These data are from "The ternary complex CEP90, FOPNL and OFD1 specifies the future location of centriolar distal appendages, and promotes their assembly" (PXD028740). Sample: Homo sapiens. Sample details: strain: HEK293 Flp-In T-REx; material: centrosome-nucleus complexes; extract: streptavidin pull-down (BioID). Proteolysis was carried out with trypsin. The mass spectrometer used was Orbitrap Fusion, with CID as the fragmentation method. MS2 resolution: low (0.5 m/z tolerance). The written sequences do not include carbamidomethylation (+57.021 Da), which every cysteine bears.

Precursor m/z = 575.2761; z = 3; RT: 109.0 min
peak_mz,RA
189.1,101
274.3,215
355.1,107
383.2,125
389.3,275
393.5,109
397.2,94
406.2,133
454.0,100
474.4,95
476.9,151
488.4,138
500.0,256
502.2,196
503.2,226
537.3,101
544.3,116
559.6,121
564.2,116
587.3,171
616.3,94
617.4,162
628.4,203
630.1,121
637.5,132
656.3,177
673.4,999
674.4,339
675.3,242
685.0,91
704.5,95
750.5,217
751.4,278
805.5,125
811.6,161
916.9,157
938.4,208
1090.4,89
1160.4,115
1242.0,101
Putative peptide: DTSFLGSDDIGNIDVR
Estimated confidence: very high, 99%
Elemental formula: C72H114N20O29
Calculated monoisotopic mass: 1722.8061 Da
Mass error: +0.2 ppm
Intensity explained: 44%
Cleavages seen: 8 of 15
Organism: Homo sapiens
Measured neutral mass: 1722.806 Da
Order not shown by the fragments: D1-F4, G6-D9, V15-R16
Peak annotations: 274.3 is y2, 389.3 is y3, 502.2 is y4, 616.3 is y5, 673.4 is y6, 637.5 is y12^2, 564.2 is b5, 938.4 is b9, 500.0 is y9-H2O^2, 628.4 is y12-H2O^2, 189.1 is a2, 674.4 is y6 isotope